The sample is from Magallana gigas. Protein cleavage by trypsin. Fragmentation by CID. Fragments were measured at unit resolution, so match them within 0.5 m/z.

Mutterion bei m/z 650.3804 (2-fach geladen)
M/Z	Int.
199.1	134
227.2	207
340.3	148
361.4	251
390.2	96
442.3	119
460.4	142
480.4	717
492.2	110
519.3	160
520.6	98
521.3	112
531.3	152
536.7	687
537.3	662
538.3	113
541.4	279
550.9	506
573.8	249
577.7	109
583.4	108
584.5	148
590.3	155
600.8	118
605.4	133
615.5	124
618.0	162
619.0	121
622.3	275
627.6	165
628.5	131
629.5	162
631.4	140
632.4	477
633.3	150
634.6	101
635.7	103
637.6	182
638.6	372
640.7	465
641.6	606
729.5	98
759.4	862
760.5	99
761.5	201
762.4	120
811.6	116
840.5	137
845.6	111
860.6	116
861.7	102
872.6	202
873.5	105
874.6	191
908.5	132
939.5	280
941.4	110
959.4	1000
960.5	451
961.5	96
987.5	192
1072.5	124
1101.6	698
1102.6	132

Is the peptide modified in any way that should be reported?
The answer is no.

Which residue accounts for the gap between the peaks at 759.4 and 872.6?
The difference is 113.2, which corresponds to leucine or isoleucine (L/I), residue mass 113.1.

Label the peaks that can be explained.
361.4,y3 +TLK
460.4,y4 +V
531.3,y5 +A
759.4,y7 +LD
872.6,y8 +L
987.5,y9 +D
1101.6,y10 +N
600.8,y11++ +V
199.1,b2 +VV
541.4,b5 +NDL
840.5,b8 +LDA
939.5,b9 +V
442.3,y4-H2O
641.6,prec-H2O++
760.5,y7 13C
873.5,y8 13C
1102.6,y10 13C

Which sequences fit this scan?
- VVNDLLDAVTLK [99%]

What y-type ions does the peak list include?
y3, y4, y5, y7, y8, y9, y10 and y11.